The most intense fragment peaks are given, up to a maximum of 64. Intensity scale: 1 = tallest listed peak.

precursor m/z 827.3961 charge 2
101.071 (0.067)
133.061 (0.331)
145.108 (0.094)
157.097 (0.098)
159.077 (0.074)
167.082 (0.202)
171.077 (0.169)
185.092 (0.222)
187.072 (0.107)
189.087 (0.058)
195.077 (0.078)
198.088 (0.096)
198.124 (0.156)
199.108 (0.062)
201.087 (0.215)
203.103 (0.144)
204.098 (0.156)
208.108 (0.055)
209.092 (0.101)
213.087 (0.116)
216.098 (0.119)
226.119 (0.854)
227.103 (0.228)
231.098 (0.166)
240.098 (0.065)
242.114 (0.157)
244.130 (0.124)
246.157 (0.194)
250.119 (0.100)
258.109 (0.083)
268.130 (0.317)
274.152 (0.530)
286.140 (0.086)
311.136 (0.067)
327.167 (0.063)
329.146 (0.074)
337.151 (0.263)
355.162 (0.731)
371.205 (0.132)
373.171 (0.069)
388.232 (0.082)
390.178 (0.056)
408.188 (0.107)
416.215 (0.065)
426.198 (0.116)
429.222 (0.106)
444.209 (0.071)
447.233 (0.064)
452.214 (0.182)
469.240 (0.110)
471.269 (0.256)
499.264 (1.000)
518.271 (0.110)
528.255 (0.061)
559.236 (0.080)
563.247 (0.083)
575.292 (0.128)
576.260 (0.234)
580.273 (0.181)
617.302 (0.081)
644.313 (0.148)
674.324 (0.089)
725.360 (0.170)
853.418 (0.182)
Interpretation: (+144.10)-EPQPEQPQPSTSAN
Probability correct: 99%
Not ruled out: none close
PTMs: an iTRAQ 4-plex tag on the N-terminus; Elemental formula: C66[13C]3H108N19[15N]O27; Monoisotopic mass: 1652.7764 Da; Precursor error: +0.8 ppm; Explained intensity: 50%; Backbone bonds with an ion: 8 of 13; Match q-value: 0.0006; Stretches of unproven order: P4-E5, P7-Q8, P9-S12
Labelled peaks:
101.071 (0.067) <immonium Q>
133.061 (0.331) <y1>
145.108 (0.094) <cleaved tag>
157.097 (0.098) <?>
159.077 (0.074) <?>
167.082 (0.202) <?>
171.077 (0.169) <?>
185.092 (0.222) <?>
187.072 (0.107) <y2-NH3>
189.087 (0.058) <?>
195.077 (0.078) <?>
198.088 (0.096) <?>
198.124 (0.156) <?>
199.108 (0.062) <?>
201.087 (0.215) <?>
203.103 (0.144) <?>
204.098 (0.156) <y2>
208.108 (0.055) <?>
209.092 (0.101) <?>
213.087 (0.116) <?>
216.098 (0.119) <?>
226.119 (0.854) <?>
227.103 (0.228) <?>
231.098 (0.166) <?>
240.098 (0.065) <?>
242.114 (0.157) <?>
244.130 (0.124) <?>
246.157 (0.194) <a1>
250.119 (0.100) <?>
258.109 (0.083) <?>
268.130 (0.317) <internal-PST-H2O>
274.152 (0.530) <b1>
286.140 (0.086) <internal-PST>
311.136 (0.067) <?>
327.167 (0.063) <?>
329.146 (0.074) <?>
337.151 (0.263) <internal-QPE-H2O>
355.162 (0.731) <internal-QPE>
371.205 (0.132) <b2>
373.171 (0.069) <internal-PSTS>
388.232 (0.082) <?>
390.178 (0.056) <?>
408.188 (0.107) <?>
416.215 (0.065) <?>
426.198 (0.116) <?>
429.222 (0.106) <?>
444.209 (0.071) <internal-PSTSA>
447.233 (0.064) <?>
452.214 (0.182) <internal-PQPE>
469.240 (0.110) <?>
471.269 (0.256) <a3>
499.264 (1.000) <b3>
518.271 (0.110) <?>
528.255 (0.061) <?>
559.236 (0.080) <y6-NH3>
563.247 (0.083) <?>
575.292 (0.128) <?>
576.260 (0.234) <y6>
580.273 (0.181) <internal-PQPEQ>
617.302 (0.081) <?>
644.313 (0.148) <?>
674.324 (0.089) <?>
725.360 (0.170) <b5>
853.418 (0.182) <b6>

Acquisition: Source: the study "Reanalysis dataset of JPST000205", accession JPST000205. Sample species: Homo sapiens. enzyme=trypsin. Mass spectrometer used: LTQ Orbitrap Velos.